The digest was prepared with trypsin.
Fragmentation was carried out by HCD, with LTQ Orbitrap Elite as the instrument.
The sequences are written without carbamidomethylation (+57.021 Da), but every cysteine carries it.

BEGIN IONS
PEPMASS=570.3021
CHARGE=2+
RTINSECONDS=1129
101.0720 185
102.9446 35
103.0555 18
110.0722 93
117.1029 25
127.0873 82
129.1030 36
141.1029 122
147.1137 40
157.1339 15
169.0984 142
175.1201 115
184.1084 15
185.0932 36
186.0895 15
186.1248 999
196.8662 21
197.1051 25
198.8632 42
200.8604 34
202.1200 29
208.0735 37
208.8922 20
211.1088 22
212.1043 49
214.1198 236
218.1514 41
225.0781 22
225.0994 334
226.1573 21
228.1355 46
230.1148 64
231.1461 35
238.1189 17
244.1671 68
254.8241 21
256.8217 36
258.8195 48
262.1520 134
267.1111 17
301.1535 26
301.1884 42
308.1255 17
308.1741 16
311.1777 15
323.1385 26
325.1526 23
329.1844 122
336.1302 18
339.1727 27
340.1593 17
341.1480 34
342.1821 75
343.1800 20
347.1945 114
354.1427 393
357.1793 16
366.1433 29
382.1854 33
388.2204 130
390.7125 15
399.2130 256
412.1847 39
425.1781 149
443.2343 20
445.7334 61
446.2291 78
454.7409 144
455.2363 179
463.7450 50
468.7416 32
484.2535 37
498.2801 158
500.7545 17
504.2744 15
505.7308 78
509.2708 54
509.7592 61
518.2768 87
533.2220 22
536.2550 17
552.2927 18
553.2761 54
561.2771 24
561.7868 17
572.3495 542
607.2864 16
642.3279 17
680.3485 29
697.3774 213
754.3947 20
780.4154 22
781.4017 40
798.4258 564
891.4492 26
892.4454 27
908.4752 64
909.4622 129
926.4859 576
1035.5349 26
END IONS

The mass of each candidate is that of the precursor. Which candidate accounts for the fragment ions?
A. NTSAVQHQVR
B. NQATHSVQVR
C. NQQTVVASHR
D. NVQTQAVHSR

D, i.e. NVQTQAVHSR.

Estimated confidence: 99%
Assignments: 101.0720 (imm Q), 110.0722 (imm H), 175.1201 (y1), 186.1248 (a2), 197.1051 (int. HS-CO), 202.1200 (int. QT-CO), 212.1043 (int. QT-H2O), 214.1198 (b2), 225.0994 (int. HS), 228.1355 (int. VQ), 230.1148 (int. QT), 262.1520 (y2), 301.1535 (int. TQA), 308.1741 (int. AVH), 325.1526 (b3-NH3), 329.1844 (int. VQT), 342.1821 (b3), 382.1854 (y3-NH3), 390.7125 (y7-H2O^2), 399.2130 (y3), 454.7409 (y8-H2O^2), 455.2363 (y8-NH3^2), 463.7450 (y8^2), 498.2801 (y4), 504.2744 (y9-H2O^2), 552.2927 (y5-NH3), 553.2761 (b5-H2O), 561.7868 (precursor-NH3^2), 642.3279 (b6), 680.3485 (y6-NH3), 697.3774 (y6), 780.4154 (y7-H2O), 781.4017 (y7-NH3), 798.4258 (y7), 908.4752 (y8-H2O), 909.4622 (y8-NH3), 926.4859 (y8)